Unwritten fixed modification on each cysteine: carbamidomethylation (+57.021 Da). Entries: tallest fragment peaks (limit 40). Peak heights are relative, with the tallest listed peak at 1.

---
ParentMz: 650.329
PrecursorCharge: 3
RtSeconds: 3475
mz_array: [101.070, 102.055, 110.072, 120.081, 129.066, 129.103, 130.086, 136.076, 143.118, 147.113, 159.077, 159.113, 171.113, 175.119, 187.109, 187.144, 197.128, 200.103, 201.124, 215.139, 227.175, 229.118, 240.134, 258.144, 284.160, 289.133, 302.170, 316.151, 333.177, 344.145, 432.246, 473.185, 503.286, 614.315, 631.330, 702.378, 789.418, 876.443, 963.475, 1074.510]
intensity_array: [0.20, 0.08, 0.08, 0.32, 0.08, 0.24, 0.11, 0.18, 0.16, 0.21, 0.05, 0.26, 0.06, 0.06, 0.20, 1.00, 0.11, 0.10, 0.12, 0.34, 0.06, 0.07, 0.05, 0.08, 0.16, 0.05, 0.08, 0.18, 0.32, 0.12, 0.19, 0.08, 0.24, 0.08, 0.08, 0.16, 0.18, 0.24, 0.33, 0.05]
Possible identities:
  TLSVEIDDLSSSAQAVGEK 0.99
PTMs: none | Formula: C81H137N21O34 | Calculated monoisotopic mass: 1947.9637 Da | Matched intensity: 85% | Bonds covered: 10 of 18 | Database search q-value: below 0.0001 | From protein: HAMP domain protein (TPHV1_160058, A0A0B7GUN7) | Observed mass: 1947.965 Da | Order not fixed by the main ion series: T1-L2, V4-L9, A13-Q14, G17-E18
Fragment assignments:
- 101.070: imm Q
- 102.055: imm E
- 129.103: y1-H2O
- 130.086: y1-NH3
- 143.118: int. AV-CO
- 147.113: y1
- 159.077: int. SA
- 159.113: int. SV-CO
- 171.113: int. AV
- 187.109: int. SV
- 187.144: a2
- 197.128: b2-H2O
- 200.103: int. AQ
- 201.124: int. LS
- 215.139: b2
- 229.118: int. VE
- 258.144: y2-H2O
- 284.160: b3-H2O
- 302.170: b3
- 316.151: y3-NH3
- 333.177: y3
- 344.145: int. IDD
- 432.246: y4
- 473.185: int. EIDD
- 503.286: y5
- 614.315: y6-NH3
- 702.378: y7
- 789.418: y8
- 876.443: y9
- 963.475: y10

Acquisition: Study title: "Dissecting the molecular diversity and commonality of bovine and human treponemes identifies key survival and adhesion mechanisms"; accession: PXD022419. Sample details: material: cell pellet. Protein cleavage by trypsin. For these measurements the instrument was Q Exactive.